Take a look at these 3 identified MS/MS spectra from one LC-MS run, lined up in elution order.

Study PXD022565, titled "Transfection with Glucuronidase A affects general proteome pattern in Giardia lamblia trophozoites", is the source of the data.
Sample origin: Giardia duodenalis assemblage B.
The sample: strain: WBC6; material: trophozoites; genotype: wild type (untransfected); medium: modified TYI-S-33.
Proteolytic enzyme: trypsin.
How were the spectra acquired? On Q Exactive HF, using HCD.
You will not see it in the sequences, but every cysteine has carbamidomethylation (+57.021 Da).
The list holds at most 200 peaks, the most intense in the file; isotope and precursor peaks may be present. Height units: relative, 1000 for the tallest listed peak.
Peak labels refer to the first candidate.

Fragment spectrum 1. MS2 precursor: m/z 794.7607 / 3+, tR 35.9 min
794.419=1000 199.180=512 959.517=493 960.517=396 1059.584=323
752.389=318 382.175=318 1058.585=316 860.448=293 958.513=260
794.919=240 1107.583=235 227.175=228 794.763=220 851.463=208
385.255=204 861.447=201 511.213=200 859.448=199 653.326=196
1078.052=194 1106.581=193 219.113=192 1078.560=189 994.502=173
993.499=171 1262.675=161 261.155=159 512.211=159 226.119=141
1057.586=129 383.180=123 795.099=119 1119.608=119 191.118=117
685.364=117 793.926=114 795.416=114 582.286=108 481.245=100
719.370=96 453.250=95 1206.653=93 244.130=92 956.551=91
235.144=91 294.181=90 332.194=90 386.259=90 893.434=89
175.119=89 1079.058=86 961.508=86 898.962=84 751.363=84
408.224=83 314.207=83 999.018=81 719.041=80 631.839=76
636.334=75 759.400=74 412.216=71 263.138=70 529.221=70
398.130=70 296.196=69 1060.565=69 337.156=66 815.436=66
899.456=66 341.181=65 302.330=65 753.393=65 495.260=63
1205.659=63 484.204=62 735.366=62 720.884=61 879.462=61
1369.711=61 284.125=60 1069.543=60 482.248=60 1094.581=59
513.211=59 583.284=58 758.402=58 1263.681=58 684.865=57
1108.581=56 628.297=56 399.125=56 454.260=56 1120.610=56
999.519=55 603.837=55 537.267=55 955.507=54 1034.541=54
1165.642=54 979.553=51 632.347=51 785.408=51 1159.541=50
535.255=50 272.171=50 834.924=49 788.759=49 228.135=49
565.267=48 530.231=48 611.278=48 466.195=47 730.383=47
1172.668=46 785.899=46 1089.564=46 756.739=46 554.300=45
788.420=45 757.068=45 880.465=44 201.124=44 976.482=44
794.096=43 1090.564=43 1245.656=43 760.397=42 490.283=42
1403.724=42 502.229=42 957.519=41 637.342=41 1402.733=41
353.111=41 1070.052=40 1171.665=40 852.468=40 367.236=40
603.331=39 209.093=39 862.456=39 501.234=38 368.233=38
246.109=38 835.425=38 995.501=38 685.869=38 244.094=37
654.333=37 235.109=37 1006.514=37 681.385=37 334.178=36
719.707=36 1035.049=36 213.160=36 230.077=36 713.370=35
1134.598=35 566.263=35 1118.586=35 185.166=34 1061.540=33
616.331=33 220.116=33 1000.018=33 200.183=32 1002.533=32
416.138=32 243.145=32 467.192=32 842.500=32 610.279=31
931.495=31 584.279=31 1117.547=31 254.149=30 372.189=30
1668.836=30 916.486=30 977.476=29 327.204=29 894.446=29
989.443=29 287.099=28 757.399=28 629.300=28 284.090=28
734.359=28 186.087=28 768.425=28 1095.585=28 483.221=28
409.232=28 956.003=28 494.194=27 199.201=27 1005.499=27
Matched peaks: 199.18 a2; 752.39 y7; 227.18 b2; 851.46 y8; 653.33 y6; 1078.05 y20 2+; 1078.56 y20 2+ M+1; 1262.68 y12; 261.16 y2; 1119.61 b10; 582.29 y5; 719.37 y20 3+ M+1; 244.13 y2-NH3; 956.55 b9; 332.19 y3; 1079.06 y20 2+ M+2; 898.96 y16 2+; 314.21 b3; 999.02 y18 2+; 719.04 y20 3+; 631.84 y12 2+; 412.22 internal PADK; 296.20 b3-H2O; 815.44 b15 2+; 899.46 y16 2+ M+1; 753.39 y7 M+1; 495.26 y4; 735.37 y7-NH3; 284.13 internal PAD; 1069.54 y20-NH3 2+; 1094.58 y10; 583.28 y5 M+1; 1263.68 y12 M+1; 454.26 b5-H2O; 1120.61 b10 M+1; 999.52 y18 2+ M+1; 955.51 y17 2+; 1034.54 y19 2+; 1165.64 y11; 979.55 y9; 535.26 internal KENY; 834.92 y15 2+; 788.76 prec-H2O 3+ M+1; 565.27 y5-NH3; 756.74 y21 3+; 788.42 prec-H2O 3+; 757.07 y21 3+ M+1; 1245.66 y12-NH3; 490.28 y9 2+; 1402.73 b13; 1070.05 y20-NH3 2+ M+1; 852.47 y8 M+1; 367.24 b4-H2O; 246.11 internal SAS; 835.43 y15 2+ M+1; 654.33 y6 M+1; 719.71 y20 3+ M+2; 1035.05 y19 2+ M+1; 713.37 y13 2+; 1134.60 y21 2+; 1000.02 y18 2+ M+2; 200.18 a2 M+1; 243.15 y2-H2O; 842.50 b8; 372.19 internal KEN; 1668.84 y15; 757.40 y21 3+ M+2; 1095.59 y10 M+1; 956.00 y17 2+ M+1
Leading candidate: LLSASLKENYPADKVVASYANK at M+1, probability 99%
Cleavages seen: 20 of 21; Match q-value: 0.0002

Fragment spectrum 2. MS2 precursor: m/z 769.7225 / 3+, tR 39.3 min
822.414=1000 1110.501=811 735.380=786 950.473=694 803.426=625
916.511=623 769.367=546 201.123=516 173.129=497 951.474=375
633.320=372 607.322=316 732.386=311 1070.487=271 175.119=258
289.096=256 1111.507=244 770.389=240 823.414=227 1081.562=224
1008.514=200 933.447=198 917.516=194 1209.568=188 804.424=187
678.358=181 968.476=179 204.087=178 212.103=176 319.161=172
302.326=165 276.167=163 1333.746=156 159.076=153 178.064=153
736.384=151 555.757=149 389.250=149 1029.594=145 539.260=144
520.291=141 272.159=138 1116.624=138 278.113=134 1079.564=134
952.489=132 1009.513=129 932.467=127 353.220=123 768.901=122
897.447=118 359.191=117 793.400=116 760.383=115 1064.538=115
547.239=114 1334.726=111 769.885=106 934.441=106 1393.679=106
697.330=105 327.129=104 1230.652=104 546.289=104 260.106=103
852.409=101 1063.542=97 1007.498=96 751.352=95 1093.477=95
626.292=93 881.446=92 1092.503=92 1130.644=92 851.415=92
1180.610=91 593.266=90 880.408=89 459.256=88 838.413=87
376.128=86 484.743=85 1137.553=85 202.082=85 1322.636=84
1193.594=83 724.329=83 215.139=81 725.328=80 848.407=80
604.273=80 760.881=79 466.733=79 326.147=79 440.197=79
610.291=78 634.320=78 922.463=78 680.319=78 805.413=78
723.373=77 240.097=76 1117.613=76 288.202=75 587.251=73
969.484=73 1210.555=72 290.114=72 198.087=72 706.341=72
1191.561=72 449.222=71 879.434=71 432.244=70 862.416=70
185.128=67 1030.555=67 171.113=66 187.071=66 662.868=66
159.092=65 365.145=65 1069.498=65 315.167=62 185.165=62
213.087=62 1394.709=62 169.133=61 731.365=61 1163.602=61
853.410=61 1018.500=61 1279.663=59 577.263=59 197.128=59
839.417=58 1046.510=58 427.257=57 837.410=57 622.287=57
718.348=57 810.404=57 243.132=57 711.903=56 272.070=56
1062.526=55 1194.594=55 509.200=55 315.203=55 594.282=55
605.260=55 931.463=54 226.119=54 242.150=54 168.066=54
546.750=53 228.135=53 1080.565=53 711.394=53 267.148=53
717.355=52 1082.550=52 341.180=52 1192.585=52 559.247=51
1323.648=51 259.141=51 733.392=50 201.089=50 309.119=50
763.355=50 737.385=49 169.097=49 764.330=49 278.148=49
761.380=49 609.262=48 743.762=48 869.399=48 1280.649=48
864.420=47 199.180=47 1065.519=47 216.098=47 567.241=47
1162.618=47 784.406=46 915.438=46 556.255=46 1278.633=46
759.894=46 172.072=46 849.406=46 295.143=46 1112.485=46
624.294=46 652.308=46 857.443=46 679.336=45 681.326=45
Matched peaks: 822.41 y8; 1110.50 y10; 735.38 y7; 950.47 y9; 201.12 b2; 173.13 a2; 951.47 y9 M+1; 607.32 y5; 175.12 y1; 289.10 internal CQ; 1111.51 y10 M+1; 823.41 y8 M+1; 933.45 y9-NH3; 1209.57 y11; 678.36 y6; 276.17 y2; 159.08 internal AS; 736.38 y7 M+1; 555.76 y10 2+; 389.25 y3; 520.29 y4; 272.16 b3; 932.47 y9-H2O; 359.19 b4; 547.24 y10-NH3 2+; 1393.68 y13; 260.11 internal VC; 852.41 y16-NH3 2+; 1093.48 y10-NH3; 626.29 internal P[+15.9949]NNNVA; 376.13 internal CQS; 215.14 internal IT; 466.73 y9-H2O 2+; 290.11 internal ASM; 198.09 internal QS-H2O; 1191.56 y11-H2O; 185.13 internal IA; 171.11 internal VA; 197.13 internal IT-H2O; 718.35 y7-NH3; 546.75 y10-H2O 2+; 341.18 b4-H2O; 259.14 y2-NH3; 737.39 y7 M+2; 216.10 internal QS; 556.26 y10 2+ M+1
Leading candidate: SIASP[+15.9949]NNNVALVCQSGASMITR at M+1, probability 90%
Cleavages seen: 15 of 21

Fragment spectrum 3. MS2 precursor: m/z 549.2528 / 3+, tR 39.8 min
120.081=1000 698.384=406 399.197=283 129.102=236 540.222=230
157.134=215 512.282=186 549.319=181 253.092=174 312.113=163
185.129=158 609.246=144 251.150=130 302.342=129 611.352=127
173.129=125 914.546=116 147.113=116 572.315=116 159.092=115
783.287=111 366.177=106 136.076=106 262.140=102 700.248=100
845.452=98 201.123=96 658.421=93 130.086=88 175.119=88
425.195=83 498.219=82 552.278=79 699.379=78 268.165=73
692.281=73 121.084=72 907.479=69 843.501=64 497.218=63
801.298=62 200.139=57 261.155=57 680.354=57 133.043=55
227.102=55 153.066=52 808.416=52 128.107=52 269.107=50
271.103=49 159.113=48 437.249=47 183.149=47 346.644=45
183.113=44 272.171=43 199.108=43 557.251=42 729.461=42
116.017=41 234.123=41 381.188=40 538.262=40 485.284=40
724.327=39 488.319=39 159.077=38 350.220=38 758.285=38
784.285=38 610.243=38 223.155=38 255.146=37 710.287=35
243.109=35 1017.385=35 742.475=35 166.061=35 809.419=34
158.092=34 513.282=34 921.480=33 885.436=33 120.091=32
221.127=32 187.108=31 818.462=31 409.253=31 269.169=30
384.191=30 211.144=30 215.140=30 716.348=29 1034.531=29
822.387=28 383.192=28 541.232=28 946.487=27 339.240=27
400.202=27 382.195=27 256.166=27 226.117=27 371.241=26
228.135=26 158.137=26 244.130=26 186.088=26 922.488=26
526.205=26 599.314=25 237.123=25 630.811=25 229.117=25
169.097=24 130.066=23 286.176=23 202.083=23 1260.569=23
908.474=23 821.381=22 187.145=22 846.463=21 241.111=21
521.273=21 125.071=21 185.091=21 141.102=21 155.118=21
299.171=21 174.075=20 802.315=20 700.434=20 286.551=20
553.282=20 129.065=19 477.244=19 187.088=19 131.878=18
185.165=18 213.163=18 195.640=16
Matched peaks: 120.08 imm(F); 698.38 y6; 399.20 y3; 129.10 y1-H2O; 540.22 b4; 512.28 y4; 253.09 internal HD; 312.11 b2; 251.15 internal HL; 611.35 y5; 147.11 y1; 783.29 b6-H2O; 366.18 internal HLD; 262.14 y2; 700.25 b5; 845.45 y7; 201.12 internal LD-CO; 130.09 y1-NH3; 425.20 b3; 121.08 imm(F) M+1; 801.30 b6; 133.04 imm(C(cam)); 159.11 internal SV-CO; 437.25 internal SVLH; 381.19 y3-H2O; 350.22 internal VLH; 784.29 b6-H2O M+1; 223.16 internal HL-CO; 1017.39 b8-H2O; 513.28 y4 M+1; 187.11 internal SV; 946.49 y8; 400.20 y3 M+1; 244.13 y2-H2O; 526.21 internal HLDC; 229.12 internal LD; 169.10 internal SV-H2O; 846.46 y7 M+1
Leading candidate: [+43.0058]-MHLDCTFSVLHDK, probability 85%
Cleavages seen: 11 of 12; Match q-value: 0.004